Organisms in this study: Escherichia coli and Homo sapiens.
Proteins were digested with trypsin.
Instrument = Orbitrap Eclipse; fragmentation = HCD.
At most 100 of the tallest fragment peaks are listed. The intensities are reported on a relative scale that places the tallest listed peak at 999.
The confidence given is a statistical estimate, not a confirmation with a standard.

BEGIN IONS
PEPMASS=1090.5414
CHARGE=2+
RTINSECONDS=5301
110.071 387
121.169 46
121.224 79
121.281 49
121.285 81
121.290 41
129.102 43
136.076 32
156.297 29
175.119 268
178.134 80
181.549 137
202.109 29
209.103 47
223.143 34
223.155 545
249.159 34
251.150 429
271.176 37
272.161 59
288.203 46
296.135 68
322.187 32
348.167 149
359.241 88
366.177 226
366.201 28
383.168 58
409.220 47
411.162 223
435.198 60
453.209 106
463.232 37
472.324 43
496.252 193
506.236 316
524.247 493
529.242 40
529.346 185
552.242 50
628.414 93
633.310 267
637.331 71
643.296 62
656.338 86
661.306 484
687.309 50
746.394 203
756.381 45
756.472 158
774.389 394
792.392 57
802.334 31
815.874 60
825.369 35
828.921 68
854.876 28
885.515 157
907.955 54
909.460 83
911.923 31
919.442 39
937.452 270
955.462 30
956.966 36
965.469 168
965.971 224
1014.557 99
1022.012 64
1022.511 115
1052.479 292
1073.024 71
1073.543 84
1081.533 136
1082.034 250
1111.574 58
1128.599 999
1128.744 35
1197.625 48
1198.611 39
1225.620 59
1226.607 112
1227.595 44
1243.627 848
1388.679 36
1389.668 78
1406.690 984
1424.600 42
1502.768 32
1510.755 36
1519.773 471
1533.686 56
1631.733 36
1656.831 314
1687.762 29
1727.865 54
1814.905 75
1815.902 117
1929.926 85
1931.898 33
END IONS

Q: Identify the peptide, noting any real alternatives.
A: HIDSAHLYN[Deamidated]NEEQVGLAIR (99%)

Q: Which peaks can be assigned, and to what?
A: {"Imm-H": 110.071, "Imm-Y": 136.076, "y_1": 175.119, "int. AH": 209.103, "a_2": 223.155, "b_2": 251.150, "y_2-17": 271.176, "y_2": 288.203, "int. SAH": 296.135, "int. AHL": 322.187, "b_3-18": 348.167, "y_3": 359.241, "b_3": 366.177, "int. SAHL": 409.220, "int. DSAH": 411.162, "b_4-18": 435.198, "b_4": 453.209, "y_4": 472.324, "a_5": 496.252, "b_5-18": 506.236, "b_5": 524.247, "int. HLYN[Deamidated]": 529.242, "y_5": 529.346, "y_6": 628.414, "a_6": 633.310, "b_6-18": 643.296, "b_6": 661.306, "a_7": 746.394, "b_7-18": 756.381, "y_7": 756.472, "b_7": 774.389, "y_14^2": 828.921, "b_15^2": 854.876, "y_8": 885.515, "y_16^2": 907.955, "a_8": 909.460, "b_8-18": 919.442, "b_8": 937.452, "y_17^2": 965.469, "y_17^2 iso1": 965.971, "y_9": 1014.557, "y_18^2": 1022.012, "y_18^2 iso1": 1022.511, "b_9": 1052.479, "p-18^2": 1081.533, "p-17^2": 1082.034, "y_10-17": 1111.574, "y_10": 1128.599, "y_11-18": 1225.620, "y_11-17": 1226.607, "y_11": 1243.627, "y_12-18": 1388.679, "y_12-17": 1389.668, "y_12": 1406.690, "b_12": 1424.600, "y_13": 1519.773, "y_14": 1656.831, "y_15": 1727.865, "y_16": 1814.905, "y_16 iso1": 1815.902, "y_17": 1929.926}

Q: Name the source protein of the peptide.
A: Aldo-keto reductase family 1 member C1 (AKR1C1, Q04828, Homo sapiens), residues 48 to 66; it is shared, with other genes numbering 1.

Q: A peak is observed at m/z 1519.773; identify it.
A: m/z 1519.773 corresponds to y_13, i.e. the last 13 residues (LYNNEEQVGLAIR), charge 1+.

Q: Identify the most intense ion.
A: The annotation at m/z 1128.599 is y_10, which stands for the last 10 residues (NEEQVGLAIR), charge 1+.

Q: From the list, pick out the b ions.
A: b2, b3, b4, b5, b6, b7, b8, b9, b12 and b15.